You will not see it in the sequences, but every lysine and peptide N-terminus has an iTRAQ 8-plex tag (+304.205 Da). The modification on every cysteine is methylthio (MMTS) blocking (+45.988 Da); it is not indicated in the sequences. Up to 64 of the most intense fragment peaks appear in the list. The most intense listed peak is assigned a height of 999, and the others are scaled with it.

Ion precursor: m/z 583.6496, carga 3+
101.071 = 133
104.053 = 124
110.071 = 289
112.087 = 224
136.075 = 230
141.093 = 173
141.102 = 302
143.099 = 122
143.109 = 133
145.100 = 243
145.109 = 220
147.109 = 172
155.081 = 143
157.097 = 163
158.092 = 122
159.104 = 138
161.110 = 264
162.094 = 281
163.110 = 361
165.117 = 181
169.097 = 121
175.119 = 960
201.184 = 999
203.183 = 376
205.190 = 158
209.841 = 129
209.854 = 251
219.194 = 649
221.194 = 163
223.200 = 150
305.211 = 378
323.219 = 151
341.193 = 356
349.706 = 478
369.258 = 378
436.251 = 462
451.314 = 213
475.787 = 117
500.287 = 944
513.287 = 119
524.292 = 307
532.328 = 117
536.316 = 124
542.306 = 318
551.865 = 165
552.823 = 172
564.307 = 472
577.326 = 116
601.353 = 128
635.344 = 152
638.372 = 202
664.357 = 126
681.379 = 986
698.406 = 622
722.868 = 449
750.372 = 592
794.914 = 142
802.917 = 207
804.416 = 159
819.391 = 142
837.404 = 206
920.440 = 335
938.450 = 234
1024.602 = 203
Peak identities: 175.119 = y1 +R | 601.353 = y5 | 698.406 = y6 +P | 349.706 = y6^2+ | 500.287 = y9^2+ +STL | 436.251 = b1 +M | 564.307 = b2 +Q | 635.344 = b3 +A | 750.372 = b4 +D | 837.404 = b5 +S | 938.450 = b6 +T | 158.092 = y1-NH3 | 513.287 = y4-NH3 | 681.379 = y6-NH3 | 341.193 = y6-NH3^2+ | 819.391 = b5-H2O | 920.440 = b6-H2O | 536.316 = a2 | 141.102 = internal-PA-CO | 169.097 = internal-PA | 524.292 = internal-PAAQR | 101.071 = immonium Q | 104.053 = immonium M | 112.087 = immonium R-NH3 | 305.211 = whole tag
Peptide matches:
#1 MQADSTLPAAQRR (prob. 0.99)
Modified residues: only the fixed ones; Elemental formula: C65[13C]7H125N24[15N]O23S; Precursor mass error: -2.1 ppm; Matched intensity: 49%; Backbone bonds with an ion: 9 of 12; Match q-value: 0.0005; Precursor neutral mass: 1747.927 Da; Order not fixed by the main ion series: A9-R12

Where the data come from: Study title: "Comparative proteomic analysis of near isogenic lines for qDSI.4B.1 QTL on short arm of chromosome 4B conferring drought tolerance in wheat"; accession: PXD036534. The sample was sourced from Triticum aestivum. Flag leaf protein extracted in SDS buffer, chloroform/methanol precipitated, trypsin digested, reduced/alkylated (TCEP/MMTS), iTRAQ 8-plex labelled and pooled; high-pH C18 fractionation into 12 fractions; nanoLC C18 on Q Exactive HF, data-dependent MS/MS. Proteolytic enzyme: trypsin. Which instrument? Q Exactive HF.